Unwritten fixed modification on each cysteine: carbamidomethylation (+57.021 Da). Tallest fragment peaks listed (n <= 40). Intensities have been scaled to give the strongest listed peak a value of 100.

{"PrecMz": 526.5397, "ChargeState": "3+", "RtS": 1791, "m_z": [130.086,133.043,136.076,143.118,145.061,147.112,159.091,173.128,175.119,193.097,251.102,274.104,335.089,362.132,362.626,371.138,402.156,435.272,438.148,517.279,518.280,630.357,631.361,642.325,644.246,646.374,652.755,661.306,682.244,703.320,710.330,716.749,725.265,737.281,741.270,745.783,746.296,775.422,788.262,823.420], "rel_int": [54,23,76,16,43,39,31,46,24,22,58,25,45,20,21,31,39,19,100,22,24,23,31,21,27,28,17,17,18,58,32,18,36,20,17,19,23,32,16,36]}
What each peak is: 147.112 (y1) | 703.320 (y6) | 652.755 (y10²⁺) | 745.783 (y12²⁺) | 145.061 (b2) | 274.104 (b3) | 130.086 (y1-NH3) | 644.246 (y10-NH3²⁺) | 737.281 (y12-NH3²⁺) | 133.043 (C(cam) immonium) | 136.076 (Y immonium) | 159.091 (W immonium)
Candidate sequences:
1. SGEYWVDPNQGCK and a calcium ion in place of two protons (+37.947 Da), position not fixed by the fragments (uncertain, 40%)
Measured neutral mass: 1576.597 Da

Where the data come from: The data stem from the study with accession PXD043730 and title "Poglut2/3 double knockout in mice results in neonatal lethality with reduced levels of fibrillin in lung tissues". Sample organism: Mus musculus. Proteolysis was carried out with trypsin. Recorded with HCD fragmentation (instrument: Q Exactive).